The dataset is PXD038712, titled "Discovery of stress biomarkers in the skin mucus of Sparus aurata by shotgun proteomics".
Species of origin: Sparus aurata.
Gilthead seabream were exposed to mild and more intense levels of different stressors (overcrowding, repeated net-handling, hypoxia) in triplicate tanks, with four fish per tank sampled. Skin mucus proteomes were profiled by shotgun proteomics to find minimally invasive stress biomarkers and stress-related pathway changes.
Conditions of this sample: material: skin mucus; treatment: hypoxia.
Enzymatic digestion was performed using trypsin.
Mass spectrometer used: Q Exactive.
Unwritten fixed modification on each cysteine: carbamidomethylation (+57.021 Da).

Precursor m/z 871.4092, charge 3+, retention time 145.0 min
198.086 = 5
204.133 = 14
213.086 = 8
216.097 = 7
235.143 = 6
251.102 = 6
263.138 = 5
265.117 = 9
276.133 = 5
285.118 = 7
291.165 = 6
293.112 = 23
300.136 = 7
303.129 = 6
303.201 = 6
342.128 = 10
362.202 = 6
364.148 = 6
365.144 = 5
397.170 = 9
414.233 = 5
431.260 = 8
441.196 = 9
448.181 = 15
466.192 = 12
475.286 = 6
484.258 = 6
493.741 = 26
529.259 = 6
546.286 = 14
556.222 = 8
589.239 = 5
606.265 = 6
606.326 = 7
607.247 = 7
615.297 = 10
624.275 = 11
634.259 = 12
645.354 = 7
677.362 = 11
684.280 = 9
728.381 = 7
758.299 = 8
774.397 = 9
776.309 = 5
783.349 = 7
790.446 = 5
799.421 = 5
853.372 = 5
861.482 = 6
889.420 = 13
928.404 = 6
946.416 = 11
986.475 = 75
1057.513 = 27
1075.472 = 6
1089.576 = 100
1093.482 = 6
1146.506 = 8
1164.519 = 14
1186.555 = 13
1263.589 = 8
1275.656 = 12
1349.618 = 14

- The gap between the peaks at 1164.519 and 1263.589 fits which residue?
  Subtraction gives 99.070, which matches the residue mass of valine (V) (99.068).

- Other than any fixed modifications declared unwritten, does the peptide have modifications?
  Modifications to report: none.

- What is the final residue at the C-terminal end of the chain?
  Lysine [K].

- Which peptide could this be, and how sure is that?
  EGLDMETIGFAVYEAPDEVDQVGK (confidence 0.99)

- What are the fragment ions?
    204.133 y2
  213.086 int. PD
  235.143 int. VY-28
  263.138 int. VY
  265.117 int. YE-28
  276.133 int. GFA
  293.112 int. YE
  303.201 y3
  342.128 int. PDE
  364.148 int. YEA
  397.170 b4-18
  414.233 y4-17
  431.260 y4
  441.196 int. PDEV
  493.741 y9^2
  529.259 y10^2
  546.286 y5
  556.222 int. PDEVD
  645.354 y6
  684.280 int. PDEVDQ
  758.299 b7-18
  774.397 y7
  776.309 b7
  889.420 y8
  928.404 b9-18
  946.416 b9
  986.475 y9
  1057.513 y10
  1075.472 b10-18
  1093.482 b10
  1146.506 b11-18
  1164.519 b11
  1186.555 y11
  1263.589 b12
  1349.618 y12